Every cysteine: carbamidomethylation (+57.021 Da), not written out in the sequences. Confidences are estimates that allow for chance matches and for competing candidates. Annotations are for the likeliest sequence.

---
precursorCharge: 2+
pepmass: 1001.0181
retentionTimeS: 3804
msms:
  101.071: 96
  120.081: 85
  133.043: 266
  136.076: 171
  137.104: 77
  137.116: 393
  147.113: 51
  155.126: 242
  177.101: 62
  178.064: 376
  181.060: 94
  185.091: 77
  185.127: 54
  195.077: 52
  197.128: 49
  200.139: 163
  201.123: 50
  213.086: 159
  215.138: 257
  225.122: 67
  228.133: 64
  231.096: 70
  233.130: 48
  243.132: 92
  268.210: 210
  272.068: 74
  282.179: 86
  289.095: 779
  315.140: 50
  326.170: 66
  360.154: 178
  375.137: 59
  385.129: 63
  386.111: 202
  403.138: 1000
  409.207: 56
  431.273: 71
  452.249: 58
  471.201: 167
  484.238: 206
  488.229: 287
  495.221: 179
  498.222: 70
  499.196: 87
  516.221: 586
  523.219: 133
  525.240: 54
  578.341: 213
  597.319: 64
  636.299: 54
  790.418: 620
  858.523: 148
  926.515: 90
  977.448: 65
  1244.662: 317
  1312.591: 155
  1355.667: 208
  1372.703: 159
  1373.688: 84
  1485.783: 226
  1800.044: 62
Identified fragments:
403.138  b3
289.095  b2
790.418  y6
516.221  b4
137.116  y1-H2O
1244.662  y10
488.229  a4
133.043  a1
155.126  y1
578.341  y4
268.210  y2
386.111  b3-NH3
360.154  int(PDF)
136.076  Y immonium
200.139  int(NI-CO)
213.086  int(PD)
523.219  int(PDFY)
101.071  Q immonium
499.196  b4-NH3
120.081  F immonium
185.091  int(PD-CO)
272.068  b2-NH3
431.273  y3
228.133  int(NI)
385.129  b3-H2O
636.299  int(PDFYL)
Candidate sequences: {"CQNILQGNFK[Label:13C(6)15N(2)]PDFYLK[Label:13C(6)15N(2)]": "very strong, 99%"}
Elemental formula: C79[13C]12H137N19[15N]4O25S
Monoisotopic mass: 2000.0161 Da
Mass error: +2.8 ppm
Share of listed intensity explained: 64%
Bond coverage: 9 of 15
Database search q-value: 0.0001
Protein match: Cytokine-like nuclear factor N-PAC (GLYR1, Q49A26)
Neutral mass: 2000.022 Da

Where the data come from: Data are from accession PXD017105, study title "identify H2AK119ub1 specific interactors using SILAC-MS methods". The sample was prepared from Homo sapiens. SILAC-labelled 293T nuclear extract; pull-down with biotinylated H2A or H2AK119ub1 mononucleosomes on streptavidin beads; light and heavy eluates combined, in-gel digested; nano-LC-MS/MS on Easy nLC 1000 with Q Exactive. The sample: strain: HEK293T; material: nuclear extract pull-down; extract: mononucleosome pull-down, in-gel digest; bait: H2AK119ub1 mononucleosome and unmodified H2A mononucleosome mixed. The protease used was trypsin. For these measurements the instrument was Q Exactive and fragmentation was done by HCD.